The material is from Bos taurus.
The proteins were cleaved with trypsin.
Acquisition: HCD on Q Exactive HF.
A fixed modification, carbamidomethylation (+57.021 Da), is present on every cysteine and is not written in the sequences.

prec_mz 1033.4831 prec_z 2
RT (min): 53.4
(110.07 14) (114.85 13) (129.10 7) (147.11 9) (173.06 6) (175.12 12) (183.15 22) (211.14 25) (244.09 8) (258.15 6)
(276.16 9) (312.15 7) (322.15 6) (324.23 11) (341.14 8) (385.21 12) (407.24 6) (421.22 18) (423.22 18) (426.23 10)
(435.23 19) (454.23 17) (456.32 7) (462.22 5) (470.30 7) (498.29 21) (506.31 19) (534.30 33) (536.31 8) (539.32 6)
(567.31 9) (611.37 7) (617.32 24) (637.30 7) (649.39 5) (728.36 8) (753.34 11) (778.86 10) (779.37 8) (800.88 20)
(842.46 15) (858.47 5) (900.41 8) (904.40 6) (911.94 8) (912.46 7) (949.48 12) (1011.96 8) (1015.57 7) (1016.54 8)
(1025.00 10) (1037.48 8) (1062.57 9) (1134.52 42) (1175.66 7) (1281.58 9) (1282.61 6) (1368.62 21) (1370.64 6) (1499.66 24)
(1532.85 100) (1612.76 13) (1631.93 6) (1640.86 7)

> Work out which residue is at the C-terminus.
Lysine [K].

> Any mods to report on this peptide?
Yes, modified as follows: deamidation on N1.

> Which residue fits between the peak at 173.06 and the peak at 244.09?
Subtraction gives 71.03, which matches the residue mass of alanine (A) (71.04).

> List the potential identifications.
* N(+0.98)GAPIIMSFPHFYQADEK - 98%

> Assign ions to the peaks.
110.07 H immonium, 129.10 y1-H2O, 147.11 y1, 173.06 b2, 244.09 b3, 258.15 y2-H2O, 276.16 y2, 324.23 internal PII, 341.14 b4, 426.23 a5, 454.23 b5, 462.22 y4, 567.31 b6, 753.34 y6, 900.41 y7, 911.94 y15++, 1037.48 y8, 1134.52 y9, 1281.58 y10, 1368.62 y11, 1499.66 y12, 1612.76 y13

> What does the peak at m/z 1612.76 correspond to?
Assignment for m/z 1612.76: y13, i.e. the last 13 residues (IMSFPHFYQADEK), charge 1+.